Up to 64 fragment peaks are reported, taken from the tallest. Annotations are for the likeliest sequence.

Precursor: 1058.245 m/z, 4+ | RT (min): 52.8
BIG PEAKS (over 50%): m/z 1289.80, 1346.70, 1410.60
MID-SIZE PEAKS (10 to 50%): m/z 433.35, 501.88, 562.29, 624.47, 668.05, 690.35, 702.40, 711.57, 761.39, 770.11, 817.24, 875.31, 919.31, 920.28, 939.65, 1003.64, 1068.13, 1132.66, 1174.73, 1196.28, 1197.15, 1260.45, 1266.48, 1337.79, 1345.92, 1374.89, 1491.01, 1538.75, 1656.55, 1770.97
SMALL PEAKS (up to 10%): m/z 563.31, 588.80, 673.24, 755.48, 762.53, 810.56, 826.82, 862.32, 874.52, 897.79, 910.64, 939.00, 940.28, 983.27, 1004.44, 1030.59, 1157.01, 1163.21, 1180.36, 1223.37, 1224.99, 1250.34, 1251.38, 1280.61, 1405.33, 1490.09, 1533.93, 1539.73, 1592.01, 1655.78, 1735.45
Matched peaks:
y2: 433.35
b6^2: 501.88
y3: 562.29
y3 iso1: 563.31
b8^2: 588.80
b9^2: 624.47
b10^2: 668.05
y4-NH3: 673.24
y4: 690.35
b11^2: 711.57
b3-H2O: 755.48
y5: 761.39
y5 iso1: 762.53
b13^2: 810.56
y14^2: 826.82
y6: 862.32
y7 or y16^2: 919.31
b15^2: 939.65
y17^2: 983.27
y8-H2O: 1030.59
b17^2: 1068.13
b18^2: 1132.66
b20^2: 1224.99
b21-H2O^2: 1280.61
b21^2: 1289.80
b22^2: 1345.92
b23^2: 1374.89
y11: 1410.60
b25^2: 1490.09
b26^2: 1533.93
y13: 1538.75
y13 iso1: 1539.73
b28^2: 1655.78
Leading candidate: (+229.16)-K(+229.16)EGGGDSSASSPTEEEQEQGEIGAC(+57.02)SDEGTAQEGK(+229.16) at M+1 (confidence 90%)
Monoisotopic mass: 4227.9442 Da
Cleavages seen: 22 of 34
Protein match: MARCKS-related protein (MARCKSL1, P49006)
Precursor neutral mass: 4228.951 Da (M+1 peak)
Stretches of unproven order: K1-D6, P12-T13, E16-Q17, Q19-G20, D27-E28, G34-K35

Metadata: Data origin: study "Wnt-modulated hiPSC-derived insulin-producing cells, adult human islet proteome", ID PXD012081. Sample from Homo sapiens. The protease used was trypsin. Fragmentation was carried out by CID, with Orbitrap Fusion as the instrument. Fragment tolerance: 0.5 m/z.